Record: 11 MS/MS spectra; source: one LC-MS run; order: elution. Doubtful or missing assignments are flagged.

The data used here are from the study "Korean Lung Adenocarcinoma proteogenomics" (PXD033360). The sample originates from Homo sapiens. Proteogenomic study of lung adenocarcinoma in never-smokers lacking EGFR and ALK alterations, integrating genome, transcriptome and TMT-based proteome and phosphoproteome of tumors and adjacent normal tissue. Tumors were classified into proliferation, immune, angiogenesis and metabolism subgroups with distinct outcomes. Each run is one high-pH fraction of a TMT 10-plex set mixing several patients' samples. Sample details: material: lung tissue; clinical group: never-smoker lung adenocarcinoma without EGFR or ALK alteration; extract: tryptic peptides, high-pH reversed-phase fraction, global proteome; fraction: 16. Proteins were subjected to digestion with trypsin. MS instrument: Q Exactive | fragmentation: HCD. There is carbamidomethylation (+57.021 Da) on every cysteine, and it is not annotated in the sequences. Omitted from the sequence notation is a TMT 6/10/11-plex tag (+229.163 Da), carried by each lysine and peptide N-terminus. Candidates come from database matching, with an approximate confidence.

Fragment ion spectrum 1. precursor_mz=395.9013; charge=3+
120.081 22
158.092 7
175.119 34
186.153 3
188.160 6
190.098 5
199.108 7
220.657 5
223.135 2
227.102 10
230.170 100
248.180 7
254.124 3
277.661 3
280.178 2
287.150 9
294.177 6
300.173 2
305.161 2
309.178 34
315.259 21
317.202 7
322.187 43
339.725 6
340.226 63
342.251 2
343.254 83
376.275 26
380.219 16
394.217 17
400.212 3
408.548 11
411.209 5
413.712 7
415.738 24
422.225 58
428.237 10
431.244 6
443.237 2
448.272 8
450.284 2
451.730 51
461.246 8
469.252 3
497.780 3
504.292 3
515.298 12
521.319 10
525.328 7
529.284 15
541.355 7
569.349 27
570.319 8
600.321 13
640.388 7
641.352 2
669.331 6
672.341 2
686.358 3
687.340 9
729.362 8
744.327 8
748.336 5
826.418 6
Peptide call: IPEATNRR
Confidence in the match: 0.99
Other candidates: nothing close
Order not fixed by the main ion series: P2-E3, N6-R7
Peak assignments: 175.119 -> y1, 223.135 -> y3 2+, 309.178 -> y5 2+, 422.225 -> y7 2+, 343.254 -> b1, 569.349 -> b3, 640.388 -> b4, 158.092 -> y1-NH3, 428.237 -> y3-NH3, 529.284 -> y4-NH3, 600.321 -> y5-NH3, 300.173 -> y5-H2O 2+, 729.362 -> y6-NH3, 826.418 -> y7-NH3, 413.712 -> y7-NH3 2+, 497.780 -> b7-NH3 2+, 315.259 -> a1, 541.355 -> a3, 443.237 -> ATNR internal, 669.331 -> PEATNR internal, 230.170 -> intact tag

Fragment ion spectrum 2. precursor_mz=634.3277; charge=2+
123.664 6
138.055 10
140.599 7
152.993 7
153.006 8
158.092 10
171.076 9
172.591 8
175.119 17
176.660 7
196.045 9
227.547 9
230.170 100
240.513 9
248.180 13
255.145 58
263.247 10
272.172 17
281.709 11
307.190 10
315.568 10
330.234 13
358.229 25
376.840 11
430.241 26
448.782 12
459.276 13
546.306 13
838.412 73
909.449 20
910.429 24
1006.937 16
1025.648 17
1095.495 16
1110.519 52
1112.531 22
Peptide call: QTSYEASPR
Confidence in the match: 0.99
Other candidates: nothing close
Order not fixed by the main ion series: Y4-E5
Peak assignments: 175.119 -> y1, 272.172 -> y2, 430.241 -> y4, 910.429 -> y8, 358.229 -> b1, 459.276 -> b2, 546.306 -> b3, 838.412 -> b5, 909.449 -> b6, 158.092 -> y1-NH3, 255.145 -> y2-NH3, 330.234 -> a1, 230.170 -> intact tag

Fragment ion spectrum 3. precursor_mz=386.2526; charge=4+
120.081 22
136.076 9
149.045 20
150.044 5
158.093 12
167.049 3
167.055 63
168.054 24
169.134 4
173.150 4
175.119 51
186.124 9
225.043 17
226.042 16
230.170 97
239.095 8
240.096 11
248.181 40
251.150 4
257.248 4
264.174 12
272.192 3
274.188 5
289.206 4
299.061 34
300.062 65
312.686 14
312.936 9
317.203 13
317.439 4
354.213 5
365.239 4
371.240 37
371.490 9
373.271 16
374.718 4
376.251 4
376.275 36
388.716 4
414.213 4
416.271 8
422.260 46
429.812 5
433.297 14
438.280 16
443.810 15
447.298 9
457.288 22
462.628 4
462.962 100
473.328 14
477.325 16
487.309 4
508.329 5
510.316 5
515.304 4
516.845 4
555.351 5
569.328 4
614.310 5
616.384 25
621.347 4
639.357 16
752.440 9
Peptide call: SVKLERPVR
Confidence in the match: 0.99
Other candidates: nothing close
Order not fixed by the main ion series: K3-L4
Peak assignments: 175.119 -> y1, 274.188 -> y2, 371.240 -> y3, 186.124 -> y3 2+, 264.174 -> y4 2+, 376.251 -> y7 3+, 317.203 -> b1, 416.271 -> b2, 443.810 -> b4 2+, 508.329 -> b5 2+, 158.093 -> y1-NH3, 354.213 -> y3-NH3, 510.316 -> y4-NH3, 639.357 -> y5-NH3, 752.440 -> y6-NH3, 555.351 -> y7-NH3 2+, 289.206 -> a1, 230.170 -> intact tag

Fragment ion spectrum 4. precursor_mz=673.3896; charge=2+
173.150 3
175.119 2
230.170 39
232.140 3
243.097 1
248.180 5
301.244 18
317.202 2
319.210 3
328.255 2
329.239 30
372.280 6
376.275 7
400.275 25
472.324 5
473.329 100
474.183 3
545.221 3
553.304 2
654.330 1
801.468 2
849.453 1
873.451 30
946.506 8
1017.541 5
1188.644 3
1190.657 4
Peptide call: VAPSSSDPK
Confidence in the match: 0.99
Other candidates: nothing close
Order not fixed by the main ion series: S4-D7
Peak assignments: 376.275 -> y1, 473.329 -> y2, 849.453 -> y6, 946.506 -> y7, 1017.541 -> y8, 329.239 -> b1, 400.275 -> b2, 873.451 -> b7, 301.244 -> a1, 372.280 -> a2, 474.183 -> PSSSD internal, 230.170 -> intact tag

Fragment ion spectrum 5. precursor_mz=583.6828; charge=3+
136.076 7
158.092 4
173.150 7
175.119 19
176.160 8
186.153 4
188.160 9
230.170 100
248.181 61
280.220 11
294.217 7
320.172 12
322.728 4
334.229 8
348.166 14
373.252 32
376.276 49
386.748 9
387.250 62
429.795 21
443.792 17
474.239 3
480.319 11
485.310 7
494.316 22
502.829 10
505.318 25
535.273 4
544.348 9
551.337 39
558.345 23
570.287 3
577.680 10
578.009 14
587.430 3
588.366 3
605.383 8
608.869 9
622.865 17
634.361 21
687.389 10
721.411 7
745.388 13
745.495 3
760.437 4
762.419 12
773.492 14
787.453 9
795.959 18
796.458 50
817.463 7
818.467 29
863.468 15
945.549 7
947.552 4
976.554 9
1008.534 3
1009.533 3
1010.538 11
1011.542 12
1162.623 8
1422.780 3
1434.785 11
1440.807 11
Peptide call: KGELTQEEK
Confidence in the match: 0.99
Other candidates: nothing close
Order not fixed by the main ion series: none
Peak assignments: 376.276 -> y1, 505.318 -> y2, 634.361 -> y3, 762.419 -> y4, 863.468 -> y5, 976.554 -> y6, 1162.623 -> y8, 587.430 -> b1, 294.217 -> b1 2+, 322.728 -> b2 2+, 773.492 -> b3, 387.250 -> b3 2+, 443.792 -> b4 2+, 494.316 -> b5 2+, 558.345 -> b6 2+, 622.865 -> b7 2+, 687.389 -> b8 2+, 745.388 -> y4-NH3, 485.310 -> b5-H2O 2+, 745.495 -> a3, 577.680 -> precursor-H2O 3+, 578.009 -> precursor-NH3 3+, 230.170 -> intact tag

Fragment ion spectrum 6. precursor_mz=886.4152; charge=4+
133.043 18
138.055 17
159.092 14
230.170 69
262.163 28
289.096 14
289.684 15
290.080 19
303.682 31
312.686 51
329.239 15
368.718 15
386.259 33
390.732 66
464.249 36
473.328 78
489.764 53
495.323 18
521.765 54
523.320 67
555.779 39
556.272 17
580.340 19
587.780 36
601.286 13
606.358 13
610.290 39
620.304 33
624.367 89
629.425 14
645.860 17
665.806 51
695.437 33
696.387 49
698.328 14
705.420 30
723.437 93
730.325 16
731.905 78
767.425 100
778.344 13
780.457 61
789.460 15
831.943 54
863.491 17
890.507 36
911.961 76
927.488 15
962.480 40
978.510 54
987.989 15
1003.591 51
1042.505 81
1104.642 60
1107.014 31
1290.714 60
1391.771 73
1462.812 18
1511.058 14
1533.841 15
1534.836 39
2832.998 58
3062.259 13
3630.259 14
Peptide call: VGHTVGM[+15.9949]DCQECTCEAATWTLTCRPK
Confidence in the match: 0.99
Other candidates: nothing close
Order not fixed by the main ion series: C9-Q10, P25-K26
Peak assignments: 473.328 -> y2, 629.425 -> y3, 789.460 -> y4, 890.507 -> y5, 1003.591 -> y6, 1104.642 -> y7, 1290.714 -> y8, 645.860 -> y8 2+, 1391.771 -> y9, 696.387 -> y9 2+, 1462.812 -> y10, 731.905 -> y10 2+, 1533.841 -> y11, 767.425 -> y11 2+, 831.943 -> y12 2+, 911.961 -> y13 2+, 962.480 -> y14 2+, 1107.014 -> y16 2+, 329.239 -> b1, 386.259 -> b2, 523.320 -> b3, 262.163 -> b3 2+, 624.367 -> b4, 312.686 -> b4 2+, 723.437 -> b5, 780.457 -> b6, 390.732 -> b6 2+, 927.488 -> b7, 464.249 -> b7 2+, 521.765 -> b8 2+, 665.806 -> b10 2+, 730.325 -> b11 2+, 606.358 -> b4-H2O, 303.682 -> b4-H2O 2+, 705.420 -> b5-H2O, 863.491 -> b7-CH4SO, 495.323 -> a3, 695.437 -> a5, 289.096 -> CQ internal, 290.080 -> EC internal, 133.043 -> imm(C(cam)), 159.092 -> imm(W), 230.170 -> intact tag

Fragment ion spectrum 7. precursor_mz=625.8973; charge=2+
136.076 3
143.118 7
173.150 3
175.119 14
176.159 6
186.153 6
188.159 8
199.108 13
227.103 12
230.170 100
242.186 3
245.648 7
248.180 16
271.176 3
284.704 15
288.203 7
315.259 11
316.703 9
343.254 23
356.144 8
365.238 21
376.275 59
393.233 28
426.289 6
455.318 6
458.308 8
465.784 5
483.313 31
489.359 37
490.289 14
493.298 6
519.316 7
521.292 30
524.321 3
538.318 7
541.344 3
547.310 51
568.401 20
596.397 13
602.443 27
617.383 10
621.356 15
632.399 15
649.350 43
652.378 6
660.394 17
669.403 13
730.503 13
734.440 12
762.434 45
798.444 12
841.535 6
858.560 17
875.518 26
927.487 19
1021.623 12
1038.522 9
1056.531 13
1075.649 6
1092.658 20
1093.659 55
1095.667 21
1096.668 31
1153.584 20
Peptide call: FGSQLIK
Confidence in the match: 0.75
Other candidates: nothing close
Peak assignments: 376.275 -> y1, 489.359 -> y2, 602.443 -> y3, 730.503 -> y4, 521.292 -> b3, 649.350 -> b4, 762.434 -> b5, 875.518 -> b6, 493.298 -> a3, 621.356 -> a4, 734.440 -> a5, 617.383 -> precursor-NH3 2+, 230.170 -> intact tag

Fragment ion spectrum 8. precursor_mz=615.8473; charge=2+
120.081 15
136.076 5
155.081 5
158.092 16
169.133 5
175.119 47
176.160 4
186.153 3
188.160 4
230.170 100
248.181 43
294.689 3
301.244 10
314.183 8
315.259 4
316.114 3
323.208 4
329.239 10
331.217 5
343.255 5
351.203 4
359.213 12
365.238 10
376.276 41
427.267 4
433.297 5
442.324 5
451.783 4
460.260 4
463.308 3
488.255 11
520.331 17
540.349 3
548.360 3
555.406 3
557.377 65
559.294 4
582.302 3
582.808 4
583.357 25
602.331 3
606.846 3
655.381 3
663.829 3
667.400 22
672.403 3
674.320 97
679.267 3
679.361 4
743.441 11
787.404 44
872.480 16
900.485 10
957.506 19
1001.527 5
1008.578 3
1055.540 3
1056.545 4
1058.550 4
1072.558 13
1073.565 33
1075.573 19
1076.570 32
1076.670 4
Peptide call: EEADLLGVR
Confidence in the match: 0.99
Other candidates: nothing close
Order not fixed by the main ion series: none
Peak assignments: 175.119 -> y1, 557.377 -> y5, 672.403 -> y6, 743.441 -> y7, 872.480 -> y8, 359.213 -> b1, 488.255 -> b2, 559.294 -> b3, 674.320 -> b4, 787.404 -> b5, 900.485 -> b6, 957.506 -> b7, 158.092 -> y1-NH3, 314.183 -> y3-NH3, 427.267 -> y4-NH3, 540.349 -> y5-NH3, 655.381 -> y6-NH3, 331.217 -> a1, 460.260 -> a2, 606.846 -> precursor-H2O 2+, 316.114 -> EAD internal, 230.170 -> intact tag

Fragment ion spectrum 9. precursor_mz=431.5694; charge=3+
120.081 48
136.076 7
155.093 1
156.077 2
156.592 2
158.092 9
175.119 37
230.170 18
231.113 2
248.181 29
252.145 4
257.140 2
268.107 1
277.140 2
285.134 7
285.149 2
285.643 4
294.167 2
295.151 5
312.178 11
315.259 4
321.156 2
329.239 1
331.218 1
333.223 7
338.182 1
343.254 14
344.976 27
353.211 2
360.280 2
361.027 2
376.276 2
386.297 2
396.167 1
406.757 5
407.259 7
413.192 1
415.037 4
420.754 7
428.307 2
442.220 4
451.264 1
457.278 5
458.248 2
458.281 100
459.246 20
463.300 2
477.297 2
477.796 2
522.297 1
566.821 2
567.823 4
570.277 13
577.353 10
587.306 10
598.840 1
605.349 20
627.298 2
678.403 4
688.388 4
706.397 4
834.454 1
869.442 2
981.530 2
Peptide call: LDFTQFHR
Confidence in the match: 0.99
Other candidates: nothing close
Order not fixed by the main ion series: none
Peak assignments: 175.119 -> y1, 312.178 -> y2, 156.592 -> y2 2+, 459.246 -> y3, 587.306 -> y4, 343.254 -> b1, 458.281 -> b2, 605.349 -> b3, 706.397 -> b4, 834.454 -> b5, 981.530 -> b6, 158.092 -> y1-NH3, 294.167 -> y2-H2O, 295.151 -> y2-NH3, 442.220 -> y3-NH3, 570.277 -> y4-NH3, 285.643 -> y4-NH3 2+, 688.388 -> b4-H2O, 315.259 -> a1, 577.353 -> a3, 678.403 -> a4, 257.140 -> FH-CO internal, 285.134 -> FH internal, 413.192 -> QFH internal, 120.081 -> imm(F), 230.170 -> intact tag

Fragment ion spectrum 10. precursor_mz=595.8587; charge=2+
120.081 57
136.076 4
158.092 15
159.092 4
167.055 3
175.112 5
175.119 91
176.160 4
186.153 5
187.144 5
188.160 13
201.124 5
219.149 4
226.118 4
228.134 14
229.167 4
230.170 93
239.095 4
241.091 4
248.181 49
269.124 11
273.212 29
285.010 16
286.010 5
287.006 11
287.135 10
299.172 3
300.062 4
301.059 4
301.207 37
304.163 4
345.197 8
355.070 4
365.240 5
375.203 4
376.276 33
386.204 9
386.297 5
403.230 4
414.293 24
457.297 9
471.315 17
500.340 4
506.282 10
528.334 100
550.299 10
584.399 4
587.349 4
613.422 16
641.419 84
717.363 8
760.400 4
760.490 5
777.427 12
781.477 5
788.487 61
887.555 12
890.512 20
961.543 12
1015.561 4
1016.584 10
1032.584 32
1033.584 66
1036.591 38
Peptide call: ALNIFVER
Confidence in the match: 0.99
Other candidates: nothing close
Order not fixed by the main ion series: none
Peak assignments: 175.119 -> y1, 304.163 -> y2, 403.230 -> y3, 550.299 -> y4, 777.427 -> y6, 890.512 -> y7, 301.207 -> b1, 414.293 -> b2, 528.334 -> b3, 641.419 -> b4, 788.487 -> b5, 887.555 -> b6, 158.092 -> y1-NH3, 287.135 -> y2-NH3, 386.204 -> y3-NH3, 760.400 -> y6-NH3, 273.212 -> a1, 386.297 -> a2, 500.340 -> a3, 613.422 -> a4, 760.490 -> a5, 587.349 -> precursor-NH3 2+, 228.134 -> LN internal, 375.203 -> NIF internal, 120.081 -> imm(F), 230.170 -> intact tag

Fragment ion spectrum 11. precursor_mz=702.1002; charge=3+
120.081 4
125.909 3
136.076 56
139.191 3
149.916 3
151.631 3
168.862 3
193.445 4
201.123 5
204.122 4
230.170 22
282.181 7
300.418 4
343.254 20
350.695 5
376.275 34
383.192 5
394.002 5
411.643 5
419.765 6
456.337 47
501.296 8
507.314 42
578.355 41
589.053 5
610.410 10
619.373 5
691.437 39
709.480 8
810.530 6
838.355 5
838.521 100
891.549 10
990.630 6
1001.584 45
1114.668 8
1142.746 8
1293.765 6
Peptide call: LIPGVEYLVSIIAMK
Confidence in the match: 0.99
Other candidates: nothing close
Order not fixed by the main ion series: P3-G4, S10-I11
Peak assignments: 376.275 -> y1, 507.314 -> y2, 578.355 -> y3, 691.437 -> y4, 891.549 -> y6, 990.630 -> y7, 343.254 -> b1, 456.337 -> b2, 610.410 -> b4, 709.480 -> b5, 838.521 -> b6, 1001.584 -> b7, 1114.668 -> b8, 810.530 -> a6, 201.123 -> SI internal, 383.192 -> PGVE internal, 136.076 -> imm(Y), 230.170 -> intact tag